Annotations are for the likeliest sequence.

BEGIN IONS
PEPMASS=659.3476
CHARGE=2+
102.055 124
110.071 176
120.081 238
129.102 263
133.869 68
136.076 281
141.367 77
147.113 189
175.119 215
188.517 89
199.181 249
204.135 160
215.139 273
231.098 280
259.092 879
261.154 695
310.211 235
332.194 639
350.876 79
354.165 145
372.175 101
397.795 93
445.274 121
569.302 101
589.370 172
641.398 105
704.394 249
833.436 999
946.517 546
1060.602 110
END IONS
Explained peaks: 175.119 [y1 +R], 589.370 [y5], 704.394 [y6 +D], 833.436 [y7 +E], 946.517 [y8 +I], 259.092 [b2 +EE], 372.175 [b3 +I], 354.165 [b3-H2O], 102.055 [a1], 231.098 [a2], 215.139 [internal LT]
Rank 1: EEIIEDLTISR
Confidence: high
Modifications: none
Molecular formula: C56H96N14O22
Monoisotopic mass: 1316.6824 Da
Precursor mass error: -1.3 ppm
Share of listed intensity explained: 50%
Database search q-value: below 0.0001
Source protein: Surfactin synthase subunit 1 (srfAA, P27206)
Precursor neutral mass: 1316.681 Da
Stretches of unproven order: L7-S10

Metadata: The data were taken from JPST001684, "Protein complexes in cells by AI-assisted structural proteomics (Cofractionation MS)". Taxon: Bacillus subtilis subsp. subtilis str. 168. Recorded for this sample: strain: 168. Protease: trypsin. Instrument used: Q Exactive.